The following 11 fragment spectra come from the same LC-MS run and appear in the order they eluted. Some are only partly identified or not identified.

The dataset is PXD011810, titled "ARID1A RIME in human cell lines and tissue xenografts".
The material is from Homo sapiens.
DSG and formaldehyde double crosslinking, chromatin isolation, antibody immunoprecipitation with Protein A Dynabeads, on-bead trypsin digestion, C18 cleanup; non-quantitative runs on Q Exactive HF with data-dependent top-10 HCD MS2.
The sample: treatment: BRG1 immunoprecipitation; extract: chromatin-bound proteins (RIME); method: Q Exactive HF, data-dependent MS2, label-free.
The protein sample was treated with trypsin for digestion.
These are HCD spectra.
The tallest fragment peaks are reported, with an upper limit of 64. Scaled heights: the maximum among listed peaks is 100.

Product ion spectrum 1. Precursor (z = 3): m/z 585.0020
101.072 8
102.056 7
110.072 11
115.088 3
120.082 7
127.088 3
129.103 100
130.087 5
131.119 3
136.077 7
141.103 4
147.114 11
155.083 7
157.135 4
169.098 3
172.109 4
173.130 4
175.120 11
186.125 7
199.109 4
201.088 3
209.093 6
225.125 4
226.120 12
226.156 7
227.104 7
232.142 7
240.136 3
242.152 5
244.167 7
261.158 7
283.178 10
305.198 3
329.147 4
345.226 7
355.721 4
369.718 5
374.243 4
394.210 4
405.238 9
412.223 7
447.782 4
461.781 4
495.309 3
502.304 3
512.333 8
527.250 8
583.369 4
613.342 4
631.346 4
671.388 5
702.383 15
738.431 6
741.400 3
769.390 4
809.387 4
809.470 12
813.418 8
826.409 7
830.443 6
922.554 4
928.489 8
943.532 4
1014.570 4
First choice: KRLNPEALQAEQLNK with an M+1 precursor [high]
Calculated monoisotopic mass: 1750.9690 Da
Bond coverage: 11 of 14
Annotation:
- 129.103: y1-H2O
- 702.383: y6
- 809.470: b7
- 147.114: y1
- 405.238: b7²⁺
- 101.072: immonium Q
- 813.418: y7-NH3
- 512.333: b4
- 102.056: immonium E
- 261.158: y2
- 830.443: y7
- 738.431: b6
- 369.718: b6²⁺
- 130.087: y1-NH3
- 461.781: b8²⁺
- 922.554: b8
- 374.243: y3
- 943.532: y8
- 329.147: int. QAE
- 1014.570: y9
- 631.346: y5
- 495.309: b4-NH3
- 502.304: y4
- 305.198: b5²⁺

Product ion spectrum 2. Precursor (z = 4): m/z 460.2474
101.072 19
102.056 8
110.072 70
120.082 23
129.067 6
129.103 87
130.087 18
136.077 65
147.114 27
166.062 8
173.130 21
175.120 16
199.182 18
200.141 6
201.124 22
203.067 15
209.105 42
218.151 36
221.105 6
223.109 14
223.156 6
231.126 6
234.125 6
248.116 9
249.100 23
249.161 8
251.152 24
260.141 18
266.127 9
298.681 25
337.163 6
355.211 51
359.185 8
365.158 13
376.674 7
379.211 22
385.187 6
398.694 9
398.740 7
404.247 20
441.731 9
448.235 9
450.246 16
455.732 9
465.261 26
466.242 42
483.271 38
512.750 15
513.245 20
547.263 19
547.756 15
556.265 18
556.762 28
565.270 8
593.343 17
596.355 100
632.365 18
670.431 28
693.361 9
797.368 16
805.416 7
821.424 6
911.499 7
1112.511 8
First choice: QKHQEYLN(+0.98)SILQHAK [fairly high] or QHKQEYLN(+0.98)SILQHAK [very low]
Calculated monoisotopic mass: 1836.9482 Da
Bond coverage: 8 of 14
Annotation (top candidate):
- 596.355: y5
- 129.103: y1-H2O
- 110.072: immonium H
- 136.077: immonium Y
- 355.211: y3
- 466.242: y4-NH3
- 209.105: int. HA
- 483.271: y4
- 218.151: y2
- 556.762: b9-NH3²⁺
- 147.114: y1
- 465.261: y4-H2O
- 298.681: y5²⁺
- 379.211: int. LQH
- 201.124: y2-NH3
- 513.245: b8-NH3²⁺
- 101.072: a1
- 556.265: b9-H2O²⁺
- 130.087: y1-NH3
- 450.246: int. LQHA
- 797.368: b6-NH3
- 203.067: int. N(+0.98)S
- 512.750: b8-H2O²⁺
- 398.694: b6-H2O²⁺
- 455.732: b7-NH3²⁺
- 266.127: int. HQ
- 1112.511: b9-NH3
- 565.270: b9²⁺
- 102.056: immonium E
- 911.499: y8
- 398.740: y7²⁺
- 337.163: int. QHA
- 200.141: y2-H2O

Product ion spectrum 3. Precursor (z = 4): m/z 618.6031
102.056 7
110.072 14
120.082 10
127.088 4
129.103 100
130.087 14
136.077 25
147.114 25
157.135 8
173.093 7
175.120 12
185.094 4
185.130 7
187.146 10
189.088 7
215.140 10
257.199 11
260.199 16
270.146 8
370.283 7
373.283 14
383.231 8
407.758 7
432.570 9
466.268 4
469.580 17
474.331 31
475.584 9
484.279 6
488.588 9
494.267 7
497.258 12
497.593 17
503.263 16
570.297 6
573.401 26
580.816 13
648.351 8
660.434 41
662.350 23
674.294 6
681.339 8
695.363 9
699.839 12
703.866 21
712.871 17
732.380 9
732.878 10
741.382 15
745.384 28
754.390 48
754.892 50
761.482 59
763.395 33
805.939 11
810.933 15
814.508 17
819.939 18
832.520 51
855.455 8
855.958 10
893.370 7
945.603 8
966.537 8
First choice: KKIVASSHDHGYTTLATSVTLLK with an M+1 precursor [high]
Calculated monoisotopic mass: 2469.3591 Da
Bond coverage: 15 of 22
Annotation:
- 129.103: b2²⁺
- 761.482: y7
- 832.520: y8
- 754.892: b14-H2O²⁺ M+1
- 754.390: b14-H2O²⁺
- 660.434: y6
- 763.395: b14²⁺
- 474.331: y4
- 573.401: y5
- 147.114: y1
- 136.077: immonium Y
- 662.350: b12²⁺
- 703.866: b13-H2O²⁺
- 819.939: b15²⁺
- 814.508: y8-H2O
- 712.871: b13²⁺
- 260.199: y2
- 810.933: b15-H2O²⁺
- 110.072: immonium H
- 130.087: y1-NH3
- 373.283: y3
- 580.816: b11²⁺
- 257.199: b2
- 855.958: b16²⁺ M+1
- 187.146: y3²⁺
- 215.140: int. TL
- 475.584: b13³⁺
- 157.135: int. LA-CO
- 945.603: y9
- 855.455: b16²⁺
- 966.537: b9
- 173.093: int. AT
- 407.758: y8-H2O²⁺
- 189.088: int. TS
- 370.283: b3
- 185.130: int. LA

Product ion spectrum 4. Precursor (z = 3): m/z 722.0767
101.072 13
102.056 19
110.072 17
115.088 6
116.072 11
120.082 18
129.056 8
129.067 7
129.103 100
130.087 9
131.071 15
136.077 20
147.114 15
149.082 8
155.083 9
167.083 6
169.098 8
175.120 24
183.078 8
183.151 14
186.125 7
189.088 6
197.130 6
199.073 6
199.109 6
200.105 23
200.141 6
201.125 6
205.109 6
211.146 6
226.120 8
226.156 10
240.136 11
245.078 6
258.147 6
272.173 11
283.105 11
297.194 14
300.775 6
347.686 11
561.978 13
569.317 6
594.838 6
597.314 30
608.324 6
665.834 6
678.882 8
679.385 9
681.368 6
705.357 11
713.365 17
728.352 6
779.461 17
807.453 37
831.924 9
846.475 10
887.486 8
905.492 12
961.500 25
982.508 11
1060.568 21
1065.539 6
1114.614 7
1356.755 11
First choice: ARGGSPAPLPAKVDEATSGLIR with an M+1 precursor [fairly high]
Calculated monoisotopic mass: 2162.1808 Da
Bond coverage: 8 of 21
Annotation:
- 807.453: b9
- 597.314: b7
- 961.500: y9
- 175.120: y1
- 1060.568: y10
- 102.056: immonium E
- 779.461: a9
- 297.194: int. PAK
- 347.686: b8²⁺
- 1356.755: y13
- 240.136: int. SGL-H2O
- 846.475: y8
- 679.385: y13²⁺ M+1
- 678.882: y13²⁺
- 887.486: b10-NH3
- 258.147: int. SGL
- 569.317: a7
- 594.838: y11²⁺

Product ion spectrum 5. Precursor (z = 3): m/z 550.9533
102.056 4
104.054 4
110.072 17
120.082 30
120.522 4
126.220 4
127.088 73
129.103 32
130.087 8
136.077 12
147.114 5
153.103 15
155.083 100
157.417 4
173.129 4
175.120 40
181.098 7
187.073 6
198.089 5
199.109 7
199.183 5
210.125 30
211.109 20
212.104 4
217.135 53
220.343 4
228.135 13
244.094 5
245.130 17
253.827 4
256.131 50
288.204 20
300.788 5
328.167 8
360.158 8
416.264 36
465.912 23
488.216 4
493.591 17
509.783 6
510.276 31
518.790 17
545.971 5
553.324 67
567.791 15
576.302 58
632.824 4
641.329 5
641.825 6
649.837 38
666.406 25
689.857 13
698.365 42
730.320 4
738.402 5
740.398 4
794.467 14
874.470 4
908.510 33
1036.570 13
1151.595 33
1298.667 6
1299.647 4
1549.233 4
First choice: GPTPFN(+0.98)QNQLHQLR [high]
Calculated monoisotopic mass: 1649.8274 Da
Bond coverage: 12 of 13
Annotation:
- 155.083: b2
- 127.088: a2
- 553.324: y4
- 576.302: y9²⁺
- 217.135: int. PF-CO
- 256.131: b3
- 698.365: y11²⁺
- 175.120: y1
- 649.837: y10²⁺
- 416.264: y3
- 1151.595: y9
- 908.510: y7
- 510.276: y8-NH3²⁺
- 120.082: immonium F
- 666.406: y5
- 465.912: y11³⁺
- 288.204: y2
- 245.130: int. PF
- 518.790: y8²⁺
- 110.072: immonium H
- 567.791: y9-NH3²⁺
- 794.467: y6
- 689.857: y11-NH3²⁺
- 1036.570: y8
- 228.135: a3
- 360.158: int. PFN(+0.98)
- 181.098: int. PT-H2O
- 199.109: int. PT
- 641.825: y10-NH3²⁺ M+1
- 1298.667: y10
- 641.329: y10-NH3²⁺
- 244.094: int. N(+0.98)Q
- 488.216: int. PFN(+0.98)Q
- 730.320: int. PFN(+0.98)QNQ

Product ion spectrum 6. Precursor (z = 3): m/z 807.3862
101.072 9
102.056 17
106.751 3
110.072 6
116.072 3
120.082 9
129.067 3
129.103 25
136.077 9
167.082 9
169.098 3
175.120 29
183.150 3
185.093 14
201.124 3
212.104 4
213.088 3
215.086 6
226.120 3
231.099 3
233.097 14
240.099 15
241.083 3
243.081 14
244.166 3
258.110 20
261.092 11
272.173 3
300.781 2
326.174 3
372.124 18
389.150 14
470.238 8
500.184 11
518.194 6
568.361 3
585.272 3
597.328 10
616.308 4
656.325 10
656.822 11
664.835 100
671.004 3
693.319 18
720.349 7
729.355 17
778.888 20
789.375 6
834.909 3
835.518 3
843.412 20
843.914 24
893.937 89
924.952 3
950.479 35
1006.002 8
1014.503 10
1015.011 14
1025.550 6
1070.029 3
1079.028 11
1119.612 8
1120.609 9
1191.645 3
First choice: EMEQITEVEPPGRLDSSTQDR with an M+3 precursor [high]
Calculated monoisotopic mass: 2416.1176 Da
Bond coverage: 11 of 20
Annotation:
- 664.835: y12²⁺
- 893.937: y16²⁺
- 950.479: y17²⁺
- 175.120: y1
- 843.914: y15²⁺ M+1
- 843.412: y15²⁺
- 778.888: y14²⁺
- 258.110: int. EQ
- 372.124: b3-H2O
- 693.319: y6
- 102.056: a1
- 729.355: y13²⁺
- 240.099: int. EQ-H2O
- 243.081: b2-H2O
- 233.097: a2
- 1015.011: y18²⁺ M+1
- 389.150: int. MEQ
- 261.092: b2
- 656.822: y12-NH3²⁺ M+1
- 1079.028: y19²⁺
- 500.184: b4-H2O
- 656.325: y12-NH3²⁺
- 1014.503: y18²⁺
- 101.072: immonium Q
- 1006.002: y18-NH3²⁺
- 720.349: y13-H2O²⁺
- 518.194: b4
- 616.308: y11²⁺
- 326.174: int. VEP
- 213.088: int. TE-H2O
- 1070.029: y19-H2O²⁺
- 231.099: int. TE

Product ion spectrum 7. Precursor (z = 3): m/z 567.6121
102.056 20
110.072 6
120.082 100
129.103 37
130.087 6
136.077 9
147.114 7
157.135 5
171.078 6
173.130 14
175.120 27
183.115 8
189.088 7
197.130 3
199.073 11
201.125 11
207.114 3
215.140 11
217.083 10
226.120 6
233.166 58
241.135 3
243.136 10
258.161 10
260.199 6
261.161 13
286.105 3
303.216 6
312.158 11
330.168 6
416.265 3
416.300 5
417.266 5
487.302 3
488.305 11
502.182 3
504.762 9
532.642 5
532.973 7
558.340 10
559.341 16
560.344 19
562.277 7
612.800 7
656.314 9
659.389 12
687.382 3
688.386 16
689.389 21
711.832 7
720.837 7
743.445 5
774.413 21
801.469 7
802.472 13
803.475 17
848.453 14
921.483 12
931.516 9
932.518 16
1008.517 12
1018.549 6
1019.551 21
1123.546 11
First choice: FLESTDSFN(+0.98)NELKR [fairly high]
Calculated monoisotopic mass: 1699.8053 Da
Bond coverage: 11 of 13
Annotation:
- 120.082: immonium F
- 233.166: a2
- 175.120: y1
- 774.413: y6
- 102.056: immonium E
- 261.161: b2
- 921.483: y7
- 1008.517: y8
- 659.389: y5
- 1123.546: y9
- 312.158: int. LES-H2O
- 199.073: int. ES-H2O
- 215.140: int. LE-CO
- 217.083: int. ES
- 243.136: int. LE
- 656.314: y11²⁺
- 504.762: y8²⁺
- 711.832: y12-H2O²⁺
- 720.837: y12²⁺
- 612.800: y10²⁺
- 562.277: y9²⁺
- 189.088: int. ST
- 330.168: int. LES
- 171.078: int. ST-H2O
- 303.216: y2
- 416.300: y3

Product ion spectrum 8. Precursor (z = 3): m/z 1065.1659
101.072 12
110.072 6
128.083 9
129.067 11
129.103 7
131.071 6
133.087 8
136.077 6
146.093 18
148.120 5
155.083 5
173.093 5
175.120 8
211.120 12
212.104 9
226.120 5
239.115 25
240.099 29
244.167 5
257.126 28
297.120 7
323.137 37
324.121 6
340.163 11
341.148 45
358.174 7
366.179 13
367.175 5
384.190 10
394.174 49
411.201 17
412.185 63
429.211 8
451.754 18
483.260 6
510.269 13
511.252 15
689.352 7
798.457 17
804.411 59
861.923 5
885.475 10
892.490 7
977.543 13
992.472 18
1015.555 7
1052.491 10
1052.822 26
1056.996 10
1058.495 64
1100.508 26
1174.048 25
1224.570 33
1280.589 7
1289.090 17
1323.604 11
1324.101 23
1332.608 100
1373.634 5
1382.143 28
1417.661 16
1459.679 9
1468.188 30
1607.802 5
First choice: QQTAVSETFSESSSDSTQFNQPVGGGGFRR with an M+2 precursor [fairly high]
Calculated monoisotopic mass: 3190.4552 Da
Bond coverage: 13 of 29
Annotation:
- 1332.608: y25²⁺
- 1058.495: precursor-H2O³⁺
- 412.185: b4-NH3
- 804.411: y15²⁺
- 341.148: b3-NH3
- 1224.570: y23²⁺
- 1468.188: y28²⁺
- 240.099: b2-NH3
- 1382.143: y26²⁺
- 257.126: b2
- 1100.508: y21²⁺
- 239.115: b2-H2O
- 1174.048: y22²⁺
- 1324.101: y25-NH3²⁺
- 992.472: b9
- 451.754: y9²⁺
- 1289.090: y24²⁺
- 411.201: b4-H2O
- 1417.661: y27²⁺
- 511.252: b5-NH3
- 510.269: b5-H2O
- 101.072: a1
- 340.163: b3-H2O
- 1323.604: y25-H2O²⁺
- 885.475: y9-NH3
- 1056.996: y20²⁺
- 1459.679: y28-NH3²⁺
- 175.120: y1
- 429.211: b4
- 1280.589: y24-NH3²⁺
- 689.352: y7-NH3
- 358.174: b3
- 155.083: int. TA-H2O
- 226.120: int. QP
- 1373.634: y26-NH3²⁺
- 861.923: y16²⁺
- 1607.802: y15
- 173.093: int. TA

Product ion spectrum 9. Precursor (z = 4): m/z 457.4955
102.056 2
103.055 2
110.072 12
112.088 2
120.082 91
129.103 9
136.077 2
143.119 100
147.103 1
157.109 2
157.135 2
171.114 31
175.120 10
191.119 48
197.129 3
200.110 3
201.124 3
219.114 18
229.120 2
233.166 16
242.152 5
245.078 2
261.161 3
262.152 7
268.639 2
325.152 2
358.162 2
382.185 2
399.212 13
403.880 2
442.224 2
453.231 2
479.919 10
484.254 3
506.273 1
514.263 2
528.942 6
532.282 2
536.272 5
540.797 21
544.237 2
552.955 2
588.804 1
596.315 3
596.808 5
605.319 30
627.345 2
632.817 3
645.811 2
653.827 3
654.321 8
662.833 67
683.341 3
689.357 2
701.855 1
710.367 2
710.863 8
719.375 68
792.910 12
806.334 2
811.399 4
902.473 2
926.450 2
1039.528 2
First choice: GLAFLDELRQFHHSR with an M+1 precursor [high]
Calculated monoisotopic mass: 1824.9383 Da
Bond coverage: 13 of 14
Annotation:
- 143.119: a2
- 120.082: immonium F
- 719.375: y11²⁺
- 662.833: y10²⁺
- 191.119: int. AF-CO
- 171.114: b2
- 605.319: y9²⁺
- 540.797: y8²⁺
- 219.114: int. AF
- 233.166: int. FL-CO
- 399.212: y3
- 110.072: immonium H
- 792.910: y12²⁺
- 479.919: y11³⁺
- 175.120: y1
- 654.321: y10-NH3²⁺
- 710.863: y11-NH3²⁺
- 262.152: y2
- 528.942: y12³⁺
- 536.272: y4
- 596.808: y9-NH3²⁺
- 242.152: b3
- 811.399: y6
- 596.315: y9-H2O²⁺
- 200.110: y3²⁺
- 484.254: y7²⁺
- 683.341: y5
- 261.161: int. FL
- 653.827: y10-H2O²⁺
- 201.124: int. LD-CO
- 382.185: y3-NH3
- 403.880: y9³⁺
- 229.120: int. LD
- 442.224: y10³⁺
- 710.367: y11-H2O²⁺
- 532.282: y8-NH3²⁺
- 268.639: y4²⁺
- 112.088: immonium R-NH3
- 102.056: immonium E
- 157.109: y1-H2O
- 514.263: int. DELR
- 245.078: int. DE
- 358.162: int. LDE

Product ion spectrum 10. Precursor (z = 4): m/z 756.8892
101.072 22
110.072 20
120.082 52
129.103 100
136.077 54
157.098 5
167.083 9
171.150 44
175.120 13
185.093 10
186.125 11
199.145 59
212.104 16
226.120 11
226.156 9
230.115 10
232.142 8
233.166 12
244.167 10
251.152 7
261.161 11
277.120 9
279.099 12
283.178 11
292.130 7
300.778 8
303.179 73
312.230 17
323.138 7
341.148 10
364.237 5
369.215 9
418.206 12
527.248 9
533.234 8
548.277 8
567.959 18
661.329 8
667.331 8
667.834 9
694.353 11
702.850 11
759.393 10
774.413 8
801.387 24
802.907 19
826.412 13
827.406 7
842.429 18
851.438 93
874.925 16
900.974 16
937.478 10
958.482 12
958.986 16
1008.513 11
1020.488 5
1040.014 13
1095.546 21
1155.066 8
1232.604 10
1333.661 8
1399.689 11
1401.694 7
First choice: VVIFEQTQYDVPSLATHSAYLKDDQR with an M+1 precursor [fairly high]
Calculated monoisotopic mass: 3022.5036 Da
Bond coverage: 20 of 25
Annotation:
- 851.438: y15²⁺
- 303.179: y2
- 199.145: b2
- 136.077: immonium Y
- 120.082: immonium F
- 171.150: a2
- 101.072: immonium Q
- 1095.546: y9
- 110.072: immonium H
- 802.907: y14²⁺
- 567.959: y15³⁺
- 842.429: y15-H2O²⁺
- 312.230: b3
- 212.104: int. QT-H2O
- 958.986: y17²⁺ M+1
- 900.974: y16²⁺
- 1040.014: y18²⁺
- 175.120: y1
- 279.099: int. YD
- 958.482: y17²⁺
- 233.166: int. IF-CO
- 418.206: y3
- 261.161: int. IF
- 1008.513: y8
- 702.850: y12²⁺
- 230.115: int. QT
- 1232.604: y10
- 185.093: int. PS
- 759.393: y13²⁺
- 937.478: y7
- 667.834: y11²⁺ M+1
- 167.083: int. PS-H2O
- 277.120: int. FE
- 369.215: int. PSLA
- 533.234: y4
- 1333.661: y11
- 661.329: y5
- 774.413: y6
- 667.331: y11²⁺
- 548.277: y9²⁺
- 292.130: int. QY
- 157.098: int. PS-CO

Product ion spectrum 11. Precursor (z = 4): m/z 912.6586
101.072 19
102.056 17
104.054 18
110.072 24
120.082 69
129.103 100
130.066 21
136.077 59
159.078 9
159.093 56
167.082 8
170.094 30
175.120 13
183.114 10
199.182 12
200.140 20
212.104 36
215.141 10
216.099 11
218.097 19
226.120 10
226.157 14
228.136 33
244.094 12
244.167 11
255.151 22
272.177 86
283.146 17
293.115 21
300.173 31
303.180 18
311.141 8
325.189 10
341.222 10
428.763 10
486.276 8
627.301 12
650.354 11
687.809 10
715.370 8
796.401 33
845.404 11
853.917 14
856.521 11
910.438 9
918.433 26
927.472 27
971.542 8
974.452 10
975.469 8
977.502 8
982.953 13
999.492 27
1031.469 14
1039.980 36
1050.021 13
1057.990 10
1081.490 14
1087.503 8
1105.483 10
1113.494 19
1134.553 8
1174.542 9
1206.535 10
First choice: WILDTDTFNEWM(+15.99)NEEDYEVNDDKNPVSRR with an M+1 precursor [low] or WILDTDTFN(+0.98)EWM(+15.99)NEEDYEVNDDKNPVSRR [low]
Annotation (top candidate):
- 272.177: a2
- 120.082: immonium F
- 136.077: immonium Y
- 159.093: immonium W
- 1039.980: y17²⁺
- 212.104: int. NP
- 796.401: y13²⁺
- 300.173: b2
- 918.433: y15²⁺
- 293.115: int. YE
- 1113.494: y18²⁺
- 104.054: immonium M
- 102.056: immonium E
- 853.917: y14²⁺
- 1031.469: y17-NH3²⁺
- 175.120: y1
- 982.953: y16²⁺
- 244.094: int. NE
- 650.354: y11²⁺
- 845.404: b7
- 216.099: int. NE-CO
- 856.521: y7
- 428.763: y7²⁺
- 1206.535: y19²⁺
- 974.452: b8-H2O
- 1174.542: y19-CH4SO²⁺
- 486.276: y8²⁺
- 971.542: y8